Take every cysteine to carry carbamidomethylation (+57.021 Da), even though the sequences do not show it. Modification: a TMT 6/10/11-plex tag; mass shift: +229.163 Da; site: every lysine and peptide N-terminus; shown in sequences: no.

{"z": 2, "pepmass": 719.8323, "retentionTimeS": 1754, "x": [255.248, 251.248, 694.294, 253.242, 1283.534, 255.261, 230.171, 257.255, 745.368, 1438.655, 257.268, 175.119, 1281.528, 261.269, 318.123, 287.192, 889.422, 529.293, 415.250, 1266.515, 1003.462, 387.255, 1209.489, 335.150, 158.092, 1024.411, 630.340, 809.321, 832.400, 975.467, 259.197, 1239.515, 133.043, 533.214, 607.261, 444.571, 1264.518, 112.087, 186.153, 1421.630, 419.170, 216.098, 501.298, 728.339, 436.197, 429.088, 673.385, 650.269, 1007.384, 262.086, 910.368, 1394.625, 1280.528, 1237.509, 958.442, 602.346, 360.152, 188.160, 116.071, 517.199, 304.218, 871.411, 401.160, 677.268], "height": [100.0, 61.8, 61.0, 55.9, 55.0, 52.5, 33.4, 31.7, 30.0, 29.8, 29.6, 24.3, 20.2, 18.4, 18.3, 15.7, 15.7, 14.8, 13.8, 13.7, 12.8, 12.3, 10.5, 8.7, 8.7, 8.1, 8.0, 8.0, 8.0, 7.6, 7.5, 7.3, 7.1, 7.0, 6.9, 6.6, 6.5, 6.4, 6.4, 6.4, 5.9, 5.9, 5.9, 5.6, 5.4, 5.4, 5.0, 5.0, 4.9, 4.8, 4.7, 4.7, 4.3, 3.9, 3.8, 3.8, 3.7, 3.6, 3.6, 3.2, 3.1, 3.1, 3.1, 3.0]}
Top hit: GQNTDSGNTCR
Certainty: near certain
Modifications: only the fixed ones
Molecular formula: C51[13C]4H92N19[15N]O23S
Monoisotopic mass: 1437.6469 Da
Error: +2.2 ppm
Precursor neutral mass: 1437.650 Da
Stretches of unproven order: none
What each peak is: {"y1": 175.119, "y2": 335.150, "y3": 436.197, "y5": 607.261, "y6": 694.294, "y7": 809.321, "y8": 910.368, "y9": 1024.411, "b1": 287.192, "b2": 415.250, "b3": 529.293, "b4": 630.340, "b5": 745.368, "b6": 832.400, "b7": 889.422, "b8": 1003.462, "y1-NH3": 158.092, "y2-NH3": 318.123, "y3-NH3": 419.170, "y4-NH3": 533.214, "y6-NH3": 677.268, "y9-NH3": 1007.384, "b5-NH3": 728.339, "b7-H2O": 871.411, "a1": 259.197, "a2": 387.255, "a3": 501.298, "a4": 602.346, "a8": 975.467, "parent": 1438.655, "SGNT internal": 360.152, "imm. R-NH3": 112.087, "imm. C(cam)": 133.043, "intact tag": 230.171}

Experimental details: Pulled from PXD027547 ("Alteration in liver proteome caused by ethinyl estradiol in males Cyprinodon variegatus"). The sample was prepared from Cyprinodon variegatus. Sample conditions: run type: fraction series; material: liver; sex: male; TMT mix: 5 ethinyl estradiol 100 ng/L pools and 5 solvent control (DMSO) pools; time: 7 days exposure. Proteins were proteolysed with trypsin. Instrument | LTQ Orbitrap Elite.